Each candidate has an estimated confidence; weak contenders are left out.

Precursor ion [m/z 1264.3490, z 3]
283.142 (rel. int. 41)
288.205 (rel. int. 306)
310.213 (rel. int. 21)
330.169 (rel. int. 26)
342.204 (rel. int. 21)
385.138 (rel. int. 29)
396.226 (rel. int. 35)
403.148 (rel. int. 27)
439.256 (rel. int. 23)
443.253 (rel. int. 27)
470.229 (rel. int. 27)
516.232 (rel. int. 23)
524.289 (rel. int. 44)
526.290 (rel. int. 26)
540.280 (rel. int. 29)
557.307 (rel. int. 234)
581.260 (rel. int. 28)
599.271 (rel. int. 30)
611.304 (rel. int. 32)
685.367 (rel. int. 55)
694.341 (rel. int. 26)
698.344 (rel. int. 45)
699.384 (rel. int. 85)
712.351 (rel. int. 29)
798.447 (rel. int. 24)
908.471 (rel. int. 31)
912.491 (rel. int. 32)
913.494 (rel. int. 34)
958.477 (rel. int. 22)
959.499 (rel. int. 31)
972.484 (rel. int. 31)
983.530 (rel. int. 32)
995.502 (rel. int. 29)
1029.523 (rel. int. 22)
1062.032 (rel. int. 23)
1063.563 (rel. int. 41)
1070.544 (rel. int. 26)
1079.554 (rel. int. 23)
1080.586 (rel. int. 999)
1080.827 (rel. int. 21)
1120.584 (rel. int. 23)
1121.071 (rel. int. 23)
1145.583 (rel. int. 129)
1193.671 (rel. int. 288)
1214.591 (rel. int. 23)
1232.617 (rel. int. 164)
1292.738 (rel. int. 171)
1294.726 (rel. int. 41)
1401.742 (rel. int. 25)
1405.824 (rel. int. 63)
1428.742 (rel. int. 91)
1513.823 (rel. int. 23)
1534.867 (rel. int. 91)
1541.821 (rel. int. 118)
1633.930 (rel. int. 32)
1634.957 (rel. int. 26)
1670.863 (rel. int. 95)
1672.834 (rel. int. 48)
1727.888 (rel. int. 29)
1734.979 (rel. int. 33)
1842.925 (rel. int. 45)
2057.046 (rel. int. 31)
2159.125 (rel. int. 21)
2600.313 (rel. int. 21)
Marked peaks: internal PAN = 283.142, y2 = 288.205, internal PVI = 310.213, internal DTL = 330.169, internal VIE = 342.204, internal LPAN = 396.226, internal EGDT = 403.148, internal PVIE = 439.256, internal LTVE = 443.253, internal PANLQ = 524.289, y5-NH3 = 540.280, y5 = 557.307, internal PVIEGD = 611.304, y6 = 685.367, b6 = 699.384, y7 = 798.447, y8 = 912.491, y8 M+1 = 913.494, b8 = 959.499, b17++ = 972.484, y9 = 983.530, y10-NH3 = 1063.563, b19-H2O++ = 1070.544, b19++ = 1079.554, y10 = 1080.586, b9 = 1145.583, y11 = 1193.671, b10 = 1232.617, y12 = 1292.738, y13 = 1405.824, b12 = 1428.742, a13 = 1513.823, y14 = 1534.867, b13 = 1541.821, y15 = 1633.930, b14 = 1670.863, b15 = 1727.888, y16 = 1734.979, b16 = 1842.925, b18 = 2057.046
Assignment: DLSLNRPYWSPVIEGDTLTVELVLPANLQPGDLR (0.98)
Modifications: none; Matched intensity: 85%; Backbone bonds with an ion: 23 of 33; Residues whose order the peaks leave open: D1-R6, P7-Y8, P11-V12, P30-D32, L33-R34

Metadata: Proteins were subjected to digestion with trypsin. For these measurements the instrument was Q Exactive and fragmentation was done by HCD.